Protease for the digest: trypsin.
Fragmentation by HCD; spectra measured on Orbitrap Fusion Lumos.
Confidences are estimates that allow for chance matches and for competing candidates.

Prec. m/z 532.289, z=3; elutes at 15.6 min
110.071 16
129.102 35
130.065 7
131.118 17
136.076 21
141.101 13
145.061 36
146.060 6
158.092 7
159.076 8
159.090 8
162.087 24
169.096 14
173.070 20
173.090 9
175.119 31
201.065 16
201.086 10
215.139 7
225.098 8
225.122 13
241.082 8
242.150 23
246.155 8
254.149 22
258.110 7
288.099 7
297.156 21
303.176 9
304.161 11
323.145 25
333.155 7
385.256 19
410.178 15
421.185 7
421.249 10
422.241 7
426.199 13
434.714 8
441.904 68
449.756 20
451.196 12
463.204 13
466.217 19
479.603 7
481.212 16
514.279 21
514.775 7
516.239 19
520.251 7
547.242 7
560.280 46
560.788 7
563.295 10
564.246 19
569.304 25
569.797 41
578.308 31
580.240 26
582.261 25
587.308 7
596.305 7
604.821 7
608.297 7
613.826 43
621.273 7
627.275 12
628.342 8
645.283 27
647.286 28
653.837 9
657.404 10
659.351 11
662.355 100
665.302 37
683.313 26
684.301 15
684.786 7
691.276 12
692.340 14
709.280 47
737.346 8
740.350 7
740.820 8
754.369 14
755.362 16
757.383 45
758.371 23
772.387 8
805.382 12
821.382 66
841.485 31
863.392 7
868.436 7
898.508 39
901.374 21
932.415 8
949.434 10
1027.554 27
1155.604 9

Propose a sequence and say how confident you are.
GTLPAQEGPSGSKPLR (confidence 99%)

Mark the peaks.
158.092 (y1-NH3), 159.076 (b2), 175.119 (y1), 254.149 (b3-H2O), 297.156 (internal PAQ), 385.256 (y3), 421.249 (y8++), 422.241 (b5-H2O), 426.199 (internal PAQE), 441.904 (y13+++), 449.756 (y9++), 479.603 (y14+++), 514.279 (y10++), 569.304 (y11-H2O++), 569.797 (y11-NH3++), 578.308 (y11++), 604.821 (y12-H2O++), 613.826 (y12++), 653.837 (y13-NH3++), 657.404 (y6), 662.355 (y13++), 737.346 (b8-NH3), 754.369 (b8), 841.485 (y8), 898.508 (y9), 1027.554 (y10), 1155.604 (y11)